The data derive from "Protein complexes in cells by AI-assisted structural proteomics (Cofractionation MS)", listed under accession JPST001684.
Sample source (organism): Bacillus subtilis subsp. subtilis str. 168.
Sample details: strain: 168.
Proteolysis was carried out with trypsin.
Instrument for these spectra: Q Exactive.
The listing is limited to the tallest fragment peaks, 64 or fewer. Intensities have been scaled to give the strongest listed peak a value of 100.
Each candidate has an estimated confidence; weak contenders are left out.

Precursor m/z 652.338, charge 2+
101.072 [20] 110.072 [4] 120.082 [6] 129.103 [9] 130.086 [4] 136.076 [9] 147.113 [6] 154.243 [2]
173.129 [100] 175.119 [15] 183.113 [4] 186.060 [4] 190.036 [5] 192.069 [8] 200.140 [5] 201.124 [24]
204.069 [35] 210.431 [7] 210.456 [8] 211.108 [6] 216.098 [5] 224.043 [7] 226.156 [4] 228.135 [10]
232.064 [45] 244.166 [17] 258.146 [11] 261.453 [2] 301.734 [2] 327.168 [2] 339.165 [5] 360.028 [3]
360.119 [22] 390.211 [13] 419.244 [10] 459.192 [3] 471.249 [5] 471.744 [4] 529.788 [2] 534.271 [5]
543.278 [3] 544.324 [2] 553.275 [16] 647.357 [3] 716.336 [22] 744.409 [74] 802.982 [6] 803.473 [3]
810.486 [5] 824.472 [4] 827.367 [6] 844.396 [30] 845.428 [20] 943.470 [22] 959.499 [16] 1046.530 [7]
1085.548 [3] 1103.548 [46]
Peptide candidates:
#1 SLGSNTPIN[+0.9840]MIR (0.99)
Formula: C54H94N16O19S; Calculated mass: 1302.6602 Da; Share of listed intensity explained: 45%; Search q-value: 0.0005; Protein: Small ribosomal subunit protein uS5 (rpsE, P21467); Residues: 127-138; Measured neutral mass: 1302.661 Da; Stretches of unproven order: S1-L2, N5-T6, M10-I11
Fragment annotation: 175.119 y1; 419.244 y3; 534.271 y4; 647.357 y5; 744.409 y6; 959.499 y8; 1046.530 y9; 1103.548 y10; 201.124 b2; 258.146 b3; 471.249 y8-H2O++; 471.744 y8-NH3++; 1085.548 y10-H2O; 543.278 y10-H2O++; 183.113 b2-H2O; 327.168 b4-H2O; 173.129 a2; 216.098 internal NT